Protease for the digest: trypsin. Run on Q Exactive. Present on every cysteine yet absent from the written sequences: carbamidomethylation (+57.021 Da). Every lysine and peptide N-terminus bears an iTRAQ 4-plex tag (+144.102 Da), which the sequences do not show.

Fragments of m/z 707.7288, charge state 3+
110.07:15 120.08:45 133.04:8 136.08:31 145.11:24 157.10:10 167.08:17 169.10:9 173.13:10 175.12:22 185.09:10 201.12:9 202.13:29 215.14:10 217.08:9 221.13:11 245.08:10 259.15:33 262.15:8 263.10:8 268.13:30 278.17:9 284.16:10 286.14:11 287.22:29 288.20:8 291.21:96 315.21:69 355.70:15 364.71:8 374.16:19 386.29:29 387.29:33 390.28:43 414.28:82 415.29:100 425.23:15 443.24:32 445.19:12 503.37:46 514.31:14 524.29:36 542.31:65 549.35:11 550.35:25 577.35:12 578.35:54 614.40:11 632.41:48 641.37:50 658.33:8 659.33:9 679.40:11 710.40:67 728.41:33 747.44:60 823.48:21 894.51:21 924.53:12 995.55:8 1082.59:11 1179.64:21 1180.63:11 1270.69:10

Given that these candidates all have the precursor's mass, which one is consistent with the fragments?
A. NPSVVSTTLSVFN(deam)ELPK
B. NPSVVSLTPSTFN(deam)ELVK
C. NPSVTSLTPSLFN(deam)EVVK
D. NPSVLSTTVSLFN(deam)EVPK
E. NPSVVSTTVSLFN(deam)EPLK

The peptide is NPSVVSLTPSTFN(deam)ELVK (B).

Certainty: 0.99
Fragment assignments: 291.21 = y1 | 390.28 = y2 | 503.37 = y3 | 632.41 = y4 | 747.44 = y5 | 894.51 = y6 | 995.55 = y7 | 1082.59 = y8 | 1179.64 = y9 | 259.15 = b1 | 443.24 = b3 | 542.31 = b4 | 641.37 = b5 | 728.41 = b6 | 614.40 = y4-H2O | 425.23 = b3-H2O | 524.29 = b4-H2O | 710.40 = b6-H2O | 823.48 = b7-H2O | 924.53 = b8-H2O | 514.31 = a4 | 157.10 = PS-CO internal | 167.08 = PS-H2O internal | 173.13 = SL-CO internal | 185.09 = PS internal | 201.12 = SL internal | 215.14 = LT internal | 217.08 = N(deam)E-CO internal | 245.08 = N(deam)E internal | 263.10 = FN(deam) internal | 268.13 = TPS-H2O internal | 284.16 = PSV internal | 286.14 = TPS internal | 120.08 = immonium F | 145.11 = cleaved tag